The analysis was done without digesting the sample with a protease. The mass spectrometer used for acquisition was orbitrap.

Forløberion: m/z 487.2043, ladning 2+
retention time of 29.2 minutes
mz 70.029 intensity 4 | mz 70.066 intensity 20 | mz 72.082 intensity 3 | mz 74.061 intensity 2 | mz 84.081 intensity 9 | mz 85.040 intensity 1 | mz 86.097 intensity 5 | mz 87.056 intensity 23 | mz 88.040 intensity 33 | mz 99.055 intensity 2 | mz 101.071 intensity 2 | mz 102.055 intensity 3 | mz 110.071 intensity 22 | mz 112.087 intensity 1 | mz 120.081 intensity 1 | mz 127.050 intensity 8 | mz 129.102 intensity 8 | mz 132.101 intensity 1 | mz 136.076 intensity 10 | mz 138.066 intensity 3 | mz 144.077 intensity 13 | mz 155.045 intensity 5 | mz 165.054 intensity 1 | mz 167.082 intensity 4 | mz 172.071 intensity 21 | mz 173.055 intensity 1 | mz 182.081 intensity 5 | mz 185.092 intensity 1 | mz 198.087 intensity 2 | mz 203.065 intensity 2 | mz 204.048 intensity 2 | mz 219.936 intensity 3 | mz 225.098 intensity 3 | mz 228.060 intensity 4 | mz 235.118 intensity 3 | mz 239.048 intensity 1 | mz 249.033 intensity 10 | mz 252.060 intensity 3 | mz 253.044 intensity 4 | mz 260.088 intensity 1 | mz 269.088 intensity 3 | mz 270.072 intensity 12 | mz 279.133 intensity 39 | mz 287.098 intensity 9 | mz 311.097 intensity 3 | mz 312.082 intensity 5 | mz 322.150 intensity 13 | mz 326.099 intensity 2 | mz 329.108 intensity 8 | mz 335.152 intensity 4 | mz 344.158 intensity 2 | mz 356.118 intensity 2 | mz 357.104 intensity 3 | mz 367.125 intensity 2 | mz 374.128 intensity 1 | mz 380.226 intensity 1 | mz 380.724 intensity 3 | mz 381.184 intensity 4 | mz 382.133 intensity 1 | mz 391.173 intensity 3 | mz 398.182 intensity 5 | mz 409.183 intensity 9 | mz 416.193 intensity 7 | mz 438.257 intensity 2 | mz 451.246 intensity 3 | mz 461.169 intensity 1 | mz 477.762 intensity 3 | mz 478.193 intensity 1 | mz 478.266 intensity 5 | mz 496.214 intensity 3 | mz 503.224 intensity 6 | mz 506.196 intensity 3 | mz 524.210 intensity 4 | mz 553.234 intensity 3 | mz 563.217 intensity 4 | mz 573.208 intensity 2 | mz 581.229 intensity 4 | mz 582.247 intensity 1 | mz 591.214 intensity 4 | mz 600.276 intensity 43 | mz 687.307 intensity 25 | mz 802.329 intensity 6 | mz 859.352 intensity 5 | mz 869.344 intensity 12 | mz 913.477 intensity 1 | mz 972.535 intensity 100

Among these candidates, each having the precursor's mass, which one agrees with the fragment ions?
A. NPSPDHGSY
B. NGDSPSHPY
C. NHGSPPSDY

NGDSPSHPY, choice B.

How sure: 99%
Peak identities: 600.28 -> y5; 279.13 -> y2; 88.04 -> imm D; 687.31 -> y6; 87.06 -> a1; 110.07 -> imm H; 172.07 -> b2; 70.07 -> imm P; 144.08 -> a2; 322.15 -> int PSH; 270.07 -> b3-NH3; 136.08 -> imm Y; 409.18 -> int SPSH; 287.10 -> b3; 416.19 -> y3; 503.22 -> y4; 802.33 -> y7; 859.35 -> y8; 398.18 -> y3-H2O; 182.08 -> y1; 155.05 -> b2-NH3; 167.08 -> int SP-H2O; 335.15 -> y6-H2O²⁺; 225.10 -> int SH; 357.10 -> b4-NH3; 235.12 -> int HP; 269.09 -> b3-H2O; 344.16 -> y6²⁺; 203.07 -> int DS; 356.12 -> b4-H2O; 374.13 -> b4; 173.06 -> int GD; 185.09 -> int SP; 478.19 -> prec-H2O²⁺; 260.09 -> int GDS